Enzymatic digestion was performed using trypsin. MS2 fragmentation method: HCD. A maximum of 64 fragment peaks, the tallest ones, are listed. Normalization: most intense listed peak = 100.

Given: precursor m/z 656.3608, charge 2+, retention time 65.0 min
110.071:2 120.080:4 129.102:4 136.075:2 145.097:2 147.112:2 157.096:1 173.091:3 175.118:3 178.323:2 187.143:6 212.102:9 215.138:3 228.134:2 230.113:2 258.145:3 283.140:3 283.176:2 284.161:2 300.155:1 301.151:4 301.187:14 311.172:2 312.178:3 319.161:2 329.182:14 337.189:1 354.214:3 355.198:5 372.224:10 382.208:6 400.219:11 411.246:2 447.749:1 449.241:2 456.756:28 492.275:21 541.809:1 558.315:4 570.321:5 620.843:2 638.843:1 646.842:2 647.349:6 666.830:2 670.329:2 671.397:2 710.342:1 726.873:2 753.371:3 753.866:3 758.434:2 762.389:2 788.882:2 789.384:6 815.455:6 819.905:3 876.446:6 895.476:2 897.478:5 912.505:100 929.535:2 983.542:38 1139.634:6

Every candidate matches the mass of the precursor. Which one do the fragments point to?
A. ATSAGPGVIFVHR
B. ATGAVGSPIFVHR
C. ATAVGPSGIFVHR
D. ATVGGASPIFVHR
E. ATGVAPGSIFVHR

(E)

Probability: 99%
What each peak is:
mz,ion
110.07,H immonium
120.08,F immonium
129.10,internal GV-CO
145.10,a2+
157.10,internal GV
173.09,b2+
175.12,y1+
212.10,b3-H2O+
228.13,internal GVA
230.11,b3+
258.15,internal TGV
301.19,a4+
311.17,b4-H2O+
312.18,y2+
329.18,b4+
355.20,internal PGSI
372.22,a5+
382.21,b5-H2O+
400.22,b5+
411.25,y3+
447.75,y8-H2O++
456.76,y8++
492.28,y9++
541.81,y10++
558.32,y4+
570.32,y11++
620.84,y12++
671.40,y5+
758.43,y6+
815.46,y7+
895.48,y8-NH3+
912.51,y8+
983.54,y9+
1139.63,y11+